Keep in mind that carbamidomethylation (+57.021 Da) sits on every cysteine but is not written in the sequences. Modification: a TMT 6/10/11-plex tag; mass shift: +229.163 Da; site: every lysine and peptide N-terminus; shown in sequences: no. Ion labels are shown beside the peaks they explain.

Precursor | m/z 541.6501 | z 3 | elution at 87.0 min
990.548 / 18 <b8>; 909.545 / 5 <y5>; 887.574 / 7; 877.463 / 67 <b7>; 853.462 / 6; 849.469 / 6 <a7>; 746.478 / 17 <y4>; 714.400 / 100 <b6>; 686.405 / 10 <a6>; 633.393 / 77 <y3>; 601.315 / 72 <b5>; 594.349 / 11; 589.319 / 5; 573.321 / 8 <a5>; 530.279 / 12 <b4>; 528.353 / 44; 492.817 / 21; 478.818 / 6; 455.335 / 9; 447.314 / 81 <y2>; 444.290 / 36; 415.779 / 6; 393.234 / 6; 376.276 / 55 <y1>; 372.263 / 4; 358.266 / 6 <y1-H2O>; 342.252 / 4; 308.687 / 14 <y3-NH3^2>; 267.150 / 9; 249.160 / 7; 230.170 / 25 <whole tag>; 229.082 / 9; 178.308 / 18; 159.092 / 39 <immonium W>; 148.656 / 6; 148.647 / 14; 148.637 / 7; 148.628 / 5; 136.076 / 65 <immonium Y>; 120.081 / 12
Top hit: GGEGAIYLWAK, 99%
Modifications: only the fixed ones
Formula: C71[13C]8H121N15[15N]2O19
Intensity explained: 73%
Cleavages seen: 7 of 10
Measured neutral mass: 1621.928 Da
Stretches of unproven order: G1-G4

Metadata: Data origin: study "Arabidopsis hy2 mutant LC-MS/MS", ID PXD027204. The sample originates from Arabidopsis thaliana. Sample conditions: strain: Col-4; material: seedlings; genotype: wild type; medium: half-strength Murashige and Skoog, 1% sucrose, agar; fraction: 5. Protein cleavage by trypsin. For these measurements the instrument was Orbitrap Fusion Lumos and fragmentation was done by HCD.